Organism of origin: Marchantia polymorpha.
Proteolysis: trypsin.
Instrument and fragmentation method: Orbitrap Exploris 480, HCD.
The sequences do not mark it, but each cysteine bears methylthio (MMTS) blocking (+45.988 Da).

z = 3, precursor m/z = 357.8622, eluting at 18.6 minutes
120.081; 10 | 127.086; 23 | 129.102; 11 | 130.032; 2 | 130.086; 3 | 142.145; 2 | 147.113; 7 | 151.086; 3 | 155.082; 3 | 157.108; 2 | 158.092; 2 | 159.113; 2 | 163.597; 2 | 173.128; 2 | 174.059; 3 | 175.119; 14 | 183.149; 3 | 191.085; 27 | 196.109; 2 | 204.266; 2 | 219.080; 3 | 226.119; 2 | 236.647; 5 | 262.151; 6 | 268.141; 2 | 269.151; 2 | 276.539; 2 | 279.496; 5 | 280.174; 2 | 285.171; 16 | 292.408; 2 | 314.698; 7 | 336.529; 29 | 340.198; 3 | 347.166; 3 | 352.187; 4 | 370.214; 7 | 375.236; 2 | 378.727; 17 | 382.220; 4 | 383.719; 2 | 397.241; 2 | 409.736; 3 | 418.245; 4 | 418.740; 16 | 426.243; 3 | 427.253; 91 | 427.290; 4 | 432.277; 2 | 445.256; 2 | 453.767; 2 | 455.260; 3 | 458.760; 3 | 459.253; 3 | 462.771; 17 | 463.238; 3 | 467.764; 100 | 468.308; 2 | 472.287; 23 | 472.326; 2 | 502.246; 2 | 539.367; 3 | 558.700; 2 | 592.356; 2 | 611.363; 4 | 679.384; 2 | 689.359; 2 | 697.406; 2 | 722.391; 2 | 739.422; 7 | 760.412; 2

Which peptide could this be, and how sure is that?
M[Oxidation]APQRPLSR, probability 0.99

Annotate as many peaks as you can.
b2-CH4SO at 155.082, y1-H2O at 157.108, y1-NH3 at 158.092, y1 at 175.119, a2 at 191.085, b2 at 219.080, int(PQ) at 226.119, y4(2+) at 236.647, y2 at 262.151, y7(3+) at 285.171, y5(2+) at 314.698, precursor-CH4SO(3+) at 336.529, precursor-NH3(3+) at 352.187, y6-NH3(2+) at 370.214, y3 at 375.236, y6(2+) at 378.727, int(PQR) at 382.220, y7-H2O(2+) at 418.245, y7-NH3(2+) at 418.740, y7(2+) at 427.253, y8-H2O(2+) at 453.767, y4-NH3 at 455.260, y8(2+) at 462.771, y4 at 472.287, int(PQRPL) at 592.356, y5-NH3 at 611.363, int(PQRPLS) at 679.384, y6-NH3 at 739.422